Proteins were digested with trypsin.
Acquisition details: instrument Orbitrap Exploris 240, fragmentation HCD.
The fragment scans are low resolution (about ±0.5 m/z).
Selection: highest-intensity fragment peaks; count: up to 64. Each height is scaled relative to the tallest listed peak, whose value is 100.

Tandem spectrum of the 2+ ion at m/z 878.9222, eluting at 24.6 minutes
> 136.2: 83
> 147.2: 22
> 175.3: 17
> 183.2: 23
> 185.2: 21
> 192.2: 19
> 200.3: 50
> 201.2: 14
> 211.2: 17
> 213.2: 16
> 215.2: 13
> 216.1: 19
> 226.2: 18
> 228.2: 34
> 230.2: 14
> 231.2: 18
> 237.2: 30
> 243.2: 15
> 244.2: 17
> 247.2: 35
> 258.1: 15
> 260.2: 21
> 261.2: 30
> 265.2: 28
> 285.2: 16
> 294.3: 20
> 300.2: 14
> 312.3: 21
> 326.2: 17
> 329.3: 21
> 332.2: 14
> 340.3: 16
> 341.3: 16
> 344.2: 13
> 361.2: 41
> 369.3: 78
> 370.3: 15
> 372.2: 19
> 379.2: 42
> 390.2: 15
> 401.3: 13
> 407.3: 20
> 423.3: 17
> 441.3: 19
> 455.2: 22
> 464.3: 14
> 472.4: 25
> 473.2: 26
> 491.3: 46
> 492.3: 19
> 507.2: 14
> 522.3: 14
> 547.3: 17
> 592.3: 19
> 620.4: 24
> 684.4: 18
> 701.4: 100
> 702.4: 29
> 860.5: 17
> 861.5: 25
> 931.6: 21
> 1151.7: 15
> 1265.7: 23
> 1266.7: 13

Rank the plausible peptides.
1. YTNINGYTEPLTENK 0.99

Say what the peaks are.
y_6 (701.4), y_4 (491.3), b_3 (379.2), b_3-H2O (361.2), b_2-H2O (247.2), y_2 (261.2), a_2 (237.2), y_6 iso1 (702.4), b_2 (265.2), y_11 (1265.7), y_1 (147.2), y_8 (931.6), b_4 (492.3), y_6-NH3 (684.4), y_2-NH3 (244.2), y_2-H2O (243.2), y_3 (390.2), y_10 (1151.7), a_4 (464.3)

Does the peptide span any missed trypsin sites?
Missed cleavages: none.

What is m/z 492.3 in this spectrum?
m/z 492.3 is identified as b_4, representing the first 4 residues (YTNI), charge 1+.

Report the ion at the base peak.
m/z 701.4 corresponds to y_6, i.e. the last 6 residues (PLTENK), charge 1+.